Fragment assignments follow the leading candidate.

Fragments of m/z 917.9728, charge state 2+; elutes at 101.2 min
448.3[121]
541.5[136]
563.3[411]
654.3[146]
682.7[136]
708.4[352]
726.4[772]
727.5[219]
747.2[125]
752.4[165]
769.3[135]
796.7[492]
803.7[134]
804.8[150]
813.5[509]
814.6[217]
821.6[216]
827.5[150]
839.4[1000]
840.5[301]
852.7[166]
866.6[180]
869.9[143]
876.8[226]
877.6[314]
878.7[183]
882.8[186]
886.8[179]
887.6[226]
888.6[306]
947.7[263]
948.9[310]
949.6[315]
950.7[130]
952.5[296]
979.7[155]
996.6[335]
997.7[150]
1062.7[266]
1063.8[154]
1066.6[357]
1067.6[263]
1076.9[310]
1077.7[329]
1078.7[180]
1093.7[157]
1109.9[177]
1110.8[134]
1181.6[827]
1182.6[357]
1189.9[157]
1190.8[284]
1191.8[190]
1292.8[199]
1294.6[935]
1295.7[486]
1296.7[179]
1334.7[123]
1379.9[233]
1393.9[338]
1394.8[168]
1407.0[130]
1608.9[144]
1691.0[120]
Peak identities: 448.3 = y4, 563.3 = y5, 726.4 = y6, 839.4 = y7, 952.5 = y8, 1066.6 = y9, 1181.6 = y10, 1294.6 = y11, 1393.9 = y12, 1608.9 = y14, 541.5 = b5, 654.3 = b6, 769.3 = b7, 996.6 = b9, 1109.9 = b10, 752.4 = b7-NH3, 866.6 = b8-NH3, 979.7 = b9-NH3, 727.5 = y6 M+1, 840.5 = y7 M+1, 997.7 = b9 M+1, 1067.6 = y9 M+1, 1110.8 = b10 M+1, 1182.6 = y10 M+1, 1295.7 = y11 M+1, 1394.8 = y12 M+1
Likeliest peptide: ILSQVLDNILYDDGEK (confidence 0.99)
Modifications: none
Elemental formula: C81H131N19O29
Explained intensity: 51%
Bonds covered: 10 of 15
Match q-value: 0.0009
Stretches of unproven order: S3-Q4, D13-K16

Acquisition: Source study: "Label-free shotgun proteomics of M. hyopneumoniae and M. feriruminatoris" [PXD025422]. The study covers Mesomycoplasma hyopneumoniae 232 and Mycoplasma feriruminatoris. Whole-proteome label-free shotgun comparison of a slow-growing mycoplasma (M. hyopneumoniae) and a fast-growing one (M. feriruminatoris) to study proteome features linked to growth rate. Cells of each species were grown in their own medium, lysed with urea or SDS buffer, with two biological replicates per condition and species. Sample conditions: strain: 232; material: cells; medium: Hayflick medium without glucose with 0.5% sodium pyruvate; time: 48 h growth. enzyme=trypsin. Instrument: LTQ Orbitrap Velos, CID. Low-resolution MS/MS; allow 0.5 m/z on fragment masses.